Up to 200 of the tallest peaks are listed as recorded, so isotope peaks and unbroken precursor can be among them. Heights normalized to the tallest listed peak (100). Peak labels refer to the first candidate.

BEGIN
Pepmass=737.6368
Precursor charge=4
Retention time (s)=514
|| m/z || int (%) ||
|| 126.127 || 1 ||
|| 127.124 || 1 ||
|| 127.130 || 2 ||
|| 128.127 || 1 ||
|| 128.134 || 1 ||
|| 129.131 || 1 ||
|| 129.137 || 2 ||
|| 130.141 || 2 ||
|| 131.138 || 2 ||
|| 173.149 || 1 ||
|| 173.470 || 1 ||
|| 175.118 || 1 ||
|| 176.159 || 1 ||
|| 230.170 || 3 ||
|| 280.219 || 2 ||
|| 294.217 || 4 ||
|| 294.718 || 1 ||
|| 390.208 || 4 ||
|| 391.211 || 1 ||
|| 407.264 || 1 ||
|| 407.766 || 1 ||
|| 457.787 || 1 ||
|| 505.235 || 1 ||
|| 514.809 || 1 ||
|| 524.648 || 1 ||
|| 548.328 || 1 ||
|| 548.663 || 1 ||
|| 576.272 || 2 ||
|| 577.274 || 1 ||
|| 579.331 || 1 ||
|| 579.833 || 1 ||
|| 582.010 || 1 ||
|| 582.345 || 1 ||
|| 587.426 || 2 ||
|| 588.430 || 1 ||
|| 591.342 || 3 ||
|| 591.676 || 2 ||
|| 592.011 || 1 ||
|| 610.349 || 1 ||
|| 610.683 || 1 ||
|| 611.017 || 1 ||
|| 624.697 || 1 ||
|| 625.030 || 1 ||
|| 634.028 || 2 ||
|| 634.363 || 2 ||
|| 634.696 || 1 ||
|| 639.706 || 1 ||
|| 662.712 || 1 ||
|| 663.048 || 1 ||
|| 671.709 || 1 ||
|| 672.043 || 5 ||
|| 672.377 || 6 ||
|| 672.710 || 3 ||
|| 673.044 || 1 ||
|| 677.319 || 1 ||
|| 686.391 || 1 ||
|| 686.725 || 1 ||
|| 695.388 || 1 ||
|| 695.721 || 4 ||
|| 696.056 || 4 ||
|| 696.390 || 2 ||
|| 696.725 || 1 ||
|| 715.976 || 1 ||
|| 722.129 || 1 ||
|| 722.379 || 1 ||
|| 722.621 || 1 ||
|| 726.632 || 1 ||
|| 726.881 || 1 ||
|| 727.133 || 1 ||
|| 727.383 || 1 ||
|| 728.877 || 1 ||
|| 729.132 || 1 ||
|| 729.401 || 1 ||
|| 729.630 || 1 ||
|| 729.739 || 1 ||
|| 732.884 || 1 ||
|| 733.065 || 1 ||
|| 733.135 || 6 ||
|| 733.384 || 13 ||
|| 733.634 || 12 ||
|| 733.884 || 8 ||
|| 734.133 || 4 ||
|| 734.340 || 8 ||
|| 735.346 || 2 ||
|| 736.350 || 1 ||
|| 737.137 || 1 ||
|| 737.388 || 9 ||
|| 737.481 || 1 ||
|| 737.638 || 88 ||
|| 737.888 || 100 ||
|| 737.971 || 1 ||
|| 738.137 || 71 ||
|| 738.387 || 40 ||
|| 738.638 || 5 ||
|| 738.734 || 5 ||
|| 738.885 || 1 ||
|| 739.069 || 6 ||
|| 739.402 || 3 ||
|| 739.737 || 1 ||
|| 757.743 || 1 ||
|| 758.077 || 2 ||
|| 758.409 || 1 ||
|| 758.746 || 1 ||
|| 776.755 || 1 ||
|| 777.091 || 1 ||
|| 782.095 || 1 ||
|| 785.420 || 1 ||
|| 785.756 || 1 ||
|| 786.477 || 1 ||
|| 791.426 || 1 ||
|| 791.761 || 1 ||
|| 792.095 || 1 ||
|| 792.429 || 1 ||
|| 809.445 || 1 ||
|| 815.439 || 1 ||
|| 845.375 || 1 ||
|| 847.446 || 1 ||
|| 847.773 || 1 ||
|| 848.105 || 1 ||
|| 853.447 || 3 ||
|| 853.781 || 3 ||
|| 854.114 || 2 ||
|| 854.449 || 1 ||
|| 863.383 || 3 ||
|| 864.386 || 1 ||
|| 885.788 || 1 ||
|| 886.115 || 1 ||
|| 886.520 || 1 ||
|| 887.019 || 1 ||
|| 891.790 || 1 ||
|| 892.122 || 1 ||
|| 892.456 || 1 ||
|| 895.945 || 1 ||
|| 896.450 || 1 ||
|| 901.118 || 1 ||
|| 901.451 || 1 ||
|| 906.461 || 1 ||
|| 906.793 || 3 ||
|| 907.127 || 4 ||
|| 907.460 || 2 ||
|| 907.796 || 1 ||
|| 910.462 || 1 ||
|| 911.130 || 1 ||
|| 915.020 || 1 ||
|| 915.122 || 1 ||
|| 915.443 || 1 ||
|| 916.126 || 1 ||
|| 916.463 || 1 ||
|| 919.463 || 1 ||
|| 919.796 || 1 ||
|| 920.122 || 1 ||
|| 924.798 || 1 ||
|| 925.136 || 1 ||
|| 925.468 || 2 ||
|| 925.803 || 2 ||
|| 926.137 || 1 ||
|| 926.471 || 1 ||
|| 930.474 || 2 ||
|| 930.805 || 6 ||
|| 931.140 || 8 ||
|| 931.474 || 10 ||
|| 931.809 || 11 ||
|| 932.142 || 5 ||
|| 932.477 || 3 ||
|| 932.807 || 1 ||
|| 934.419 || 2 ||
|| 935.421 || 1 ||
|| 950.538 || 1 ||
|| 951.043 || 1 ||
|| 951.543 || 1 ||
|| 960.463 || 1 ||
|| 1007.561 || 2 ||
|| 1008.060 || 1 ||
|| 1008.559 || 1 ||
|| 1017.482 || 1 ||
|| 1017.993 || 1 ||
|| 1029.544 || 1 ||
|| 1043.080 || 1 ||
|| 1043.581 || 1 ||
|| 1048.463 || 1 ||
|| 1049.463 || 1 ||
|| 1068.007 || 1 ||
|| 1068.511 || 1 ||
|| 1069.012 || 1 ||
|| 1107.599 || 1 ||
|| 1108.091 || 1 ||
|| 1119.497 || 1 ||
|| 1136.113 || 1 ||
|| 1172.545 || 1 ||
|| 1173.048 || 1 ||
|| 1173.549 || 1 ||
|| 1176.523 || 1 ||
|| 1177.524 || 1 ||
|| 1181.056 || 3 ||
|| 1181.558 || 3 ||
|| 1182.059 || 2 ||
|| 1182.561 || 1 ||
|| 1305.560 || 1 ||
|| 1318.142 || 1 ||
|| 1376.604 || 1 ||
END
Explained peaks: 175.118 y1 +R, 390.208 y3 +NT, 505.235 y4 +D, 576.272 y5 +A, 677.319 y6 +T, 734.340 y7 +G, 863.383 y8 +E, 934.419 y9 +A, 1048.463 y10 +N, 1119.497 y11 +A, 1176.523 y12 +G, 1305.560 y13 +E, 1376.604 y14 +A, 960.463 y16(2+) +E(+57.02)K(+229.16), 1017.482 y17(2+) +N, 1068.007 y18(2+) +T, 1181.056 y20(2+) +PE, 587.426 b1 +(+229.16)-K(+229.16), 294.217 b1(2+), 407.264 b3(2+) +PE, 457.787 b4(2+) +T, 514.809 b5(2+) +N, 786.477 b7(2+) +E(+57.02)K(+229.16), 524.648 b7(3+), 548.328 b8(3+) +A, 591.342 b9(3+) +E, 915.020 b10(2+) +G, 610.349 b10(3+), 950.538 b11(2+) +A, 634.028 b11(3+), 1007.561 b12(2+) +N, 672.043 b12(3+), 1043.080 b13(2+) +A, 695.721 b13(3+), 1107.599 b14(2+) +E, 1136.113 b15(2+) +G, 757.743 b15(3+), 791.426 b16(3+) +T, 853.447 b18(3+) +AD, 845.375 y8-H2O, 1172.545 y20-NH3(2+), 733.135 p-H2O(4+), 733.384 p-NH3(4+), 737.638 p(4+), 230.170 tag ion, 126.127 reporter, 127.124 reporter, 127.130 reporter, 128.127 reporter, 128.134 reporter, 129.131 reporter, 129.137 reporter, 130.141 reporter, 131.138 reporter, 294.718 b1(2+) M+1, 391.211 y3 M+1, 407.766 b3(2+) M+1, 548.663 b8(3+) M+1, 577.274 y5 M+1, 588.430 b1 M+1, 591.676 b9(3+) M+1, 592.011 b9(3+) M+2, 610.683 b10(3+) M+1, 611.017 b10(3+) M+2, 634.363 b11(3+) M+1, 634.696 b11(3+) M+2, 672.377 b12(3+) M+1, 672.710 b12(3+) M+2, 673.044 b12(3+) M+3, 696.056 b13(3+) M+1, 696.390 b13(3+) M+2, 696.725 b13(3+) M+3, 733.634 p-NH3(4+) M+1, 733.884 p-NH3(4+) M+2, 734.133 p-NH3(4+) M+3, 735.346 y7 M+1, 736.350 y7 M+2, 737.888 p(4+) M+1, 738.137 p(4+) M+2, 738.387 p(4+) M+3, 758.077 b15(3+) M+1, 758.409 b15(3+) M+2, 758.746 b15(3+) M+3, 791.761 b16(3+) M+1, 792.095 b16(3+) M+2, 792.429 b16(3+) M+3, 853.781 b18(3+) M+1, 854.114 b18(3+) M+2, 854.449 b18(3+) M+3, 864.386 y8 M+1, 935.421 y9 M+1, 951.043 b11(2+) M+1, 951.543 b11(2+) M+2, 1008.060 b12(2+) M+1, 1008.559 b12(2+) M+2, 1043.581 b13(2+) M+1, 1049.463 y10 M+1, 1068.511 y18(2+) M+1, 1069.012 y18(2+) M+2, 1108.091 b14(2+) M+1, 1173.048 y20-NH3(2+) M+1, 1173.549 y20-NH3(2+) M+2, 1177.524 y12 M+1, 1181.558 y20(2+) M+1, 1182.059 y20(2+) M+2, 1182.561 y20(2+) M+3
Proposed peptide: (+229.16)-K(+229.16)PETNE(+57.02)K(+229.16)AEGANAEGTADNTR 60% or (+229.16)-K(+229.16)PETNEK(+229.16)AE(+57.02)GANAEGTADNTR 25% or other 15%
Organism: Chaetomium thermophilum; Observed mass: 2946.518 Da

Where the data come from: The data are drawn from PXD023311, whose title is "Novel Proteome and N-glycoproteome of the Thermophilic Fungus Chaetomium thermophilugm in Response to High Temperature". Species of origin: Thermochaetoides thermophila. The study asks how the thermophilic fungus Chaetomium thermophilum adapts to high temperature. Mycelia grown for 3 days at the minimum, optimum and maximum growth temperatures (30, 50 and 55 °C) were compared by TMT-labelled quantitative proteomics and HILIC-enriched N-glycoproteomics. Recorded for this sample: strain: CGMCC 3.17990; material: mycelium; medium: CCM medium; time: 3 days growth; temperature: 30, 50 and 55 °C mixed in one TMT set; fraction: 6. The proteins underwent trypsin digestion. Instrument used: Q Exactive Plus. Fragmentation used: HCD.